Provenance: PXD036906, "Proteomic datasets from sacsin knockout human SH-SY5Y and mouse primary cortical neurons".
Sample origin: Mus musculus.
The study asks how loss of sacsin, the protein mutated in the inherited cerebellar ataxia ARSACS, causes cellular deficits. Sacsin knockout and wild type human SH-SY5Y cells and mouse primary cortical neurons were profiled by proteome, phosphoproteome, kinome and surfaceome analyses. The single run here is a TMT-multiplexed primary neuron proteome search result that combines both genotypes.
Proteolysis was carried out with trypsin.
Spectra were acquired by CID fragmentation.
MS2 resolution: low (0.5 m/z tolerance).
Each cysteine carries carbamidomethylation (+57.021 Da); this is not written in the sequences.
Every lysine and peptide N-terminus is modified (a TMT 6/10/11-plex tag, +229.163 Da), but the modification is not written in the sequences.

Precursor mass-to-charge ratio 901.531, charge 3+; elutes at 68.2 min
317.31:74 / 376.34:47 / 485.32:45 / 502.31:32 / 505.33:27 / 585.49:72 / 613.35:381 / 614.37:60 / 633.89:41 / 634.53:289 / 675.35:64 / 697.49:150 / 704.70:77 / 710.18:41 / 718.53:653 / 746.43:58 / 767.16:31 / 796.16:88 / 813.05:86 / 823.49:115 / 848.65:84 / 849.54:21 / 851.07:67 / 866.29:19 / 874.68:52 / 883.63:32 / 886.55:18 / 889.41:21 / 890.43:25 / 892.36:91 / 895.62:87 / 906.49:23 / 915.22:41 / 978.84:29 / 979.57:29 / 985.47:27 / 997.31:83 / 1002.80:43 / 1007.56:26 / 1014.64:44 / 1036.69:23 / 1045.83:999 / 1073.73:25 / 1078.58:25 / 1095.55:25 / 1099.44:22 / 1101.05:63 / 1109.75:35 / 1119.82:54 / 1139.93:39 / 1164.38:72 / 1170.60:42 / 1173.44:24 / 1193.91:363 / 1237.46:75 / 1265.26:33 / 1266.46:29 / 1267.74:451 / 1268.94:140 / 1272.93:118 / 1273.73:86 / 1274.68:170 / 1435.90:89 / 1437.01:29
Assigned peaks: 376.34 = y_1 | 505.33 = y_2 | 675.35 = y_4 | 746.43 = y_5 | 874.68 = y_6 | 1073.73 = y_8 | 1170.60 = y_9 | 1267.74 = y_10 | 634.53 = y_10++ | 813.05 = y_11++ | 848.65 = y_12++ | 997.31 = y_15++ | 1045.83 = y_16++ | 697.49 = y_16+++ | 1109.75 = y_17++ | 1193.91 = y_19++ | 796.16 = y_19+++ | 317.31 = b_1 | 485.32 = b_3 | 613.35 = b_4 | 906.49 = b_7 | 1007.56 = b_8 | 1078.58 = b_9 | 1435.90 = b_10 | 718.53 = b_10++ | 767.16 = b_11++ | 851.07 = b_13++ | 915.22 = b_14++ | 1014.64 = b_16++ | 1164.38 = b_19++ | 895.62 = precursor-H2O+++ | 614.37 = b_4 isotope | 1437.01 = b_10 isotope
Leading candidate: SPAQPPVTAKPPAQQAGLEK (99%)
PTMs: only the fixed ones; Bonds covered: 16 of 19; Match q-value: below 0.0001; Species: Mus musculus; Neutral mass: 2701.571 Da; Order taken from the database: P2-A3, P6-V7, G17-L18